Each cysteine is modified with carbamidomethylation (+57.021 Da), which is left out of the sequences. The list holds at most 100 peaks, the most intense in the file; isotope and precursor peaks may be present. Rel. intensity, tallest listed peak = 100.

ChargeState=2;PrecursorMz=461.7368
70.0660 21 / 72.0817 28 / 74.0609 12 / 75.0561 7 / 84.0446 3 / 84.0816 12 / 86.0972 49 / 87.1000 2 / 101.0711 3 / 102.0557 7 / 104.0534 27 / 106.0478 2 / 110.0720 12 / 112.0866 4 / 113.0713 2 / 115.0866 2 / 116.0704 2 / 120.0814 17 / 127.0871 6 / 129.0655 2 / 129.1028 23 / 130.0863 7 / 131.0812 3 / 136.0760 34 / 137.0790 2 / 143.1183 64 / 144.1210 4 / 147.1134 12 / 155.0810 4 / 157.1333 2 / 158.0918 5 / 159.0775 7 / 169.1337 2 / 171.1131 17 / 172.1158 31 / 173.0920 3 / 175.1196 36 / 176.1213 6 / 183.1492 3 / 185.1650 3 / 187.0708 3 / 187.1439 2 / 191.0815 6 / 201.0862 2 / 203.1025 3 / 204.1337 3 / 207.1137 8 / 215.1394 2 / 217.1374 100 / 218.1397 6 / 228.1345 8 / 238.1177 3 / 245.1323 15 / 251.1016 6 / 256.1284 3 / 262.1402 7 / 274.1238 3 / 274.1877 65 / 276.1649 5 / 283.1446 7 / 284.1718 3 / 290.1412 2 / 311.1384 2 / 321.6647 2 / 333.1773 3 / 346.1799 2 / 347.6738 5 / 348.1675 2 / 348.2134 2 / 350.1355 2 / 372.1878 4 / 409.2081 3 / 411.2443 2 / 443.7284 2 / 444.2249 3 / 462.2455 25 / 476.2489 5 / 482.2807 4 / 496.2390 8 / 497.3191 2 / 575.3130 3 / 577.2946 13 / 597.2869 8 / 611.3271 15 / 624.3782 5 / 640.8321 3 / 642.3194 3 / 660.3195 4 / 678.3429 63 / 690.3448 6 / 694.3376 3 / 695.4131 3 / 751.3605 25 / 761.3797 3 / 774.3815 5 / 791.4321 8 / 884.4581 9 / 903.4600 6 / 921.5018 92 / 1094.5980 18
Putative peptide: MITTSDVR
Reliability: 99%
Other contenders: none found
Elemental formula: C37H67N11O14S
Monoisotopic mass: 921.4590 Da
Bond coverage: 6 of 7
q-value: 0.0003
Observed mass: 921.459 Da
Marked peaks: 217.14 (a2), 274.19 (y2), 678.34 (y6), 86.10 (imm L/I), 175.12 (y1), 72.08 (imm V), 104.05 (imm M), 245.13 (b2), 577.29 (y5), 74.06 (imm T), 791.43 (y7), 176.12 (y1 13C), 218.14 (a2 13C), 158.09 (y1-NH3), 476.25 (y4), 112.09 (imm R-NH3), 372.19 (y3-NH3), 87.10 (imm L/I 13C), 346.18 (b3)

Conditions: Taxonomy: Streptomyces rimosus subsp. rimosus. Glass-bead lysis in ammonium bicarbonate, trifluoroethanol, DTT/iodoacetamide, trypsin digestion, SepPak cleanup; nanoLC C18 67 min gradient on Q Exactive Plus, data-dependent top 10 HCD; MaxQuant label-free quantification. Sample conditions: material: cells. Proteolysis: trypsin. Charge deconvolution was applied to those fragments whose charge was readable.